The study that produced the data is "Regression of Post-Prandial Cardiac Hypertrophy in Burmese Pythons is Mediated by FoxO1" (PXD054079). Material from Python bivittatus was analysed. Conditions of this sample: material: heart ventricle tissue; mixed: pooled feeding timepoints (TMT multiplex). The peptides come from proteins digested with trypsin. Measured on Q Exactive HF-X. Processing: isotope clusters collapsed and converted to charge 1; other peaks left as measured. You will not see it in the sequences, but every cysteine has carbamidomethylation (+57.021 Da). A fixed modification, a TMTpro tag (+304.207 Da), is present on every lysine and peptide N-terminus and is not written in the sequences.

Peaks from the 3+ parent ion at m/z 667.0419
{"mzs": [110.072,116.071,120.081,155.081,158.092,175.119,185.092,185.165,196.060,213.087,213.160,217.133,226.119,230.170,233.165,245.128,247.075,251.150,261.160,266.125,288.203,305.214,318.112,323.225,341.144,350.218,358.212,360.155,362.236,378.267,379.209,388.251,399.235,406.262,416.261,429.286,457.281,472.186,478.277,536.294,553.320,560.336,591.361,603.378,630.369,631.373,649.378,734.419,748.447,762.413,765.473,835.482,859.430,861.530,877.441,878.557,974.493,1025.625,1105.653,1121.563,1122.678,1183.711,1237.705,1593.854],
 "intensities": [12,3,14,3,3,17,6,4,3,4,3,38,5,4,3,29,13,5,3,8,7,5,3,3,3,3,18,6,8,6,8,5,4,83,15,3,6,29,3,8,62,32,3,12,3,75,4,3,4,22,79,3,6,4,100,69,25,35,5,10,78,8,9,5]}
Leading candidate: TPGAMDPFLVLHQLR
Estimated confidence: almost certain, 99%
Could also be: n/a
Matched intensity: 95% | Cleavages seen: 12 of 14 | Observed mass: 1998.104 Da
Fragment annotation:
* 877.441 = b6
* 406.262 = b1
* 765.473 = y6
* 1122.678 = y9
* 631.373 = b4
* 878.557 = y7
* 553.320 = y4
* 217.133 = internal PF-CO
* 1025.625 = y8
* 560.336 = b3
* 245.128 = internal PF
* 472.186 = internal PGAMD
* 974.493 = b7
* 762.413 = b5
* 358.212 = internal PFL
* 175.119 = y1
* 416.261 = y3
* 120.081 = immonium F
* 247.075 = internal MD
* 110.072 = immonium H
* 603.378 = a4
* 1121.563 = b8
* 1237.705 = y10
* 536.294 = y4-NH3
* 379.209 = internal LHQ
* 266.125 = internal HQ
* 288.203 = y2
* 378.267 = a1
* 457.281 = internal PFLV
* 360.155 = internal DPF
* 859.430 = b6-H2O
* 185.092 = internal DP-CO
* 226.119 = internal PGA
* 251.150 = internal LH
* 1593.854 = y14
* 305.214 = intact tag
* 1105.653 = y9-NH3
* 185.165 = internal LV-CO
* 649.378 = y5-NH3
* 861.530 = y7-NH3
* 213.087 = internal DP
* 748.447 = y6-NH3
* 399.235 = y3-NH3
* 158.092 = y1-NH3
* 155.081 = internal PG
* 350.218 = internal VLH
* 734.419 = a5
* 261.160 = internal FL
* 213.160 = internal LV
* 318.112 = internal AMD
* 478.277 = internal VLHQ
* 233.165 = internal FL-CO